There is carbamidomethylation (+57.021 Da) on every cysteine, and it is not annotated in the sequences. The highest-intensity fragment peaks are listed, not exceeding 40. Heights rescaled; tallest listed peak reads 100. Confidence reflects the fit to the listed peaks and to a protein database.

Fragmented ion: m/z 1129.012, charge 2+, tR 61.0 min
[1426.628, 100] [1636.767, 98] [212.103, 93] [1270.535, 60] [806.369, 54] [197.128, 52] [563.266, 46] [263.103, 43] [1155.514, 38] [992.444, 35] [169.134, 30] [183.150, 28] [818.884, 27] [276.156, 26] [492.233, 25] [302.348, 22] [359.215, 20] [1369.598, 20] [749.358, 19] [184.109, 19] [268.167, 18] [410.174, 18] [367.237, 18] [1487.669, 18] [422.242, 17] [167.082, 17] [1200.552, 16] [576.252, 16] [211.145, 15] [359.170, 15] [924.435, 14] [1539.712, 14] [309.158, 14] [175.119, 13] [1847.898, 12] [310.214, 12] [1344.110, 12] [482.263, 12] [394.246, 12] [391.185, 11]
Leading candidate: FDFPNPIGVDYWGWATDEK
How sure: 99%
Next best: none
Neutral mass: 2256.009 Da
Order not shown by the fragments: F1-D2, P4-N5, E18-K19
What each peak is:
183.150 → PI-CO internal
184.109 → PN-CO internal
211.145 → PI internal
212.103 → PN internal
263.103 → b(2)
268.167 → PIG internal
276.156 → y(2)
309.158 → PNP internal
359.170 → FPN internal
367.237 → PIGV internal
391.185 → y(3)
410.174 → b(3)
422.242 → PNPI internal
482.263 → PIGVD internal
492.233 → y(4)
563.266 → y(5)
749.358 → y(6)
806.369 → y(7)
818.884 → y(14)²⁺
924.435 → y(16)²⁺
992.444 → y(8)
1155.514 → y(9)
1270.535 → y(10)
1369.598 → y(11)
1426.628 → y(12)
1539.712 → y(13)
1636.767 → y(14)

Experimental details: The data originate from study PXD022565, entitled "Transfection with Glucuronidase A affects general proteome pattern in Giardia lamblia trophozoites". Sampled organism(s): Giardia duodenalis assemblage B. Conditions of this sample: strain: WBC6; material: trophozoites; genotype: wild type (untransfected); medium: modified TYI-S-33. The proteins had been digested by trypsin. The instrument was Q Exactive HF, and the fragmentation method was HCD.